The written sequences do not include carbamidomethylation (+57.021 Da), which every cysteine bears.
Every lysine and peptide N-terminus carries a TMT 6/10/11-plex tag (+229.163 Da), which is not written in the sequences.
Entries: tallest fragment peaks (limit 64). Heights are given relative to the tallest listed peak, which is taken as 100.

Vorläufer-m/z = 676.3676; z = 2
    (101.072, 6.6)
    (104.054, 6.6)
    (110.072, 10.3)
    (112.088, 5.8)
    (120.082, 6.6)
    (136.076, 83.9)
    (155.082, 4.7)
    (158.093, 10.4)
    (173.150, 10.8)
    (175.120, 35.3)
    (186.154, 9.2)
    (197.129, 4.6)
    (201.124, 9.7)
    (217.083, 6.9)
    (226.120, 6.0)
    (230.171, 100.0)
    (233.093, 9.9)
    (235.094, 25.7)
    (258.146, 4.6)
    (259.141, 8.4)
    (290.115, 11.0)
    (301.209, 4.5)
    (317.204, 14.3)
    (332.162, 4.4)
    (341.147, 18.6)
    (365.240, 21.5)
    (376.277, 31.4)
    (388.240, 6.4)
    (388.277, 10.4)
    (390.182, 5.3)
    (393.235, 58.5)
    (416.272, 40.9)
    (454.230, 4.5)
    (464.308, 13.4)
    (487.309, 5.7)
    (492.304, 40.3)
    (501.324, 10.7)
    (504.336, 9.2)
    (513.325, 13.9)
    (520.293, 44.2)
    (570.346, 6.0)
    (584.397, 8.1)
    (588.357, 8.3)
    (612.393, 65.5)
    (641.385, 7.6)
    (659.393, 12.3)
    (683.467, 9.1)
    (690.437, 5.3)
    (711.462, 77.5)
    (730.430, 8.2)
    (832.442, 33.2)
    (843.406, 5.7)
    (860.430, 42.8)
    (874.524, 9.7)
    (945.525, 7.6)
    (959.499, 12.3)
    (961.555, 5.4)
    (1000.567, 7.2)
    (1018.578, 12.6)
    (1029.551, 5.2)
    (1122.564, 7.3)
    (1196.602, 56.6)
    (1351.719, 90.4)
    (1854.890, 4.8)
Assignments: 175.120 -> y1; 520.293 -> y4; 860.430 -> y8; 959.499 -> y9; 393.235 -> b1; 492.304 -> b2; 832.442 -> b6; 945.525 -> b7; 158.093 -> y1-17; 259.141 -> y2-17; 390.182 -> y3-17; 843.406 -> y8-17; 365.240 -> a1; 464.308 -> a2; 1351.719 -> parent; 226.120 -> int(PGA); 341.147 -> int(PGAD); 454.230 -> int(PGADI); 104.054 -> imm(M); 112.088 -> imm(R-17); 136.076 -> imm(Y); 230.171 -> whole tag
Best match: YVPGADIMTR (99%)
Molecular formula: C57[13C]4H99N14[15N]O17S; Precursor error: +2.8 ppm; Explained intensity: 53%; From protein: Efflux pump membrane transporter (acrB6, Q0K6E6); Protein positions: 806-815; Species: Cupriavidus necator; Observed mass: 1350.721 Da

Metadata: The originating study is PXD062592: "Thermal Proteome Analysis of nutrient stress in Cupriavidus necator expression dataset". The sample is from Cupriavidus necator H16. Proteolytic enzyme: trypsin. Data were collected on Q Exactive. Fragment m/z values are singly charged equivalents where a charge could be assigned, and as recorded otherwise.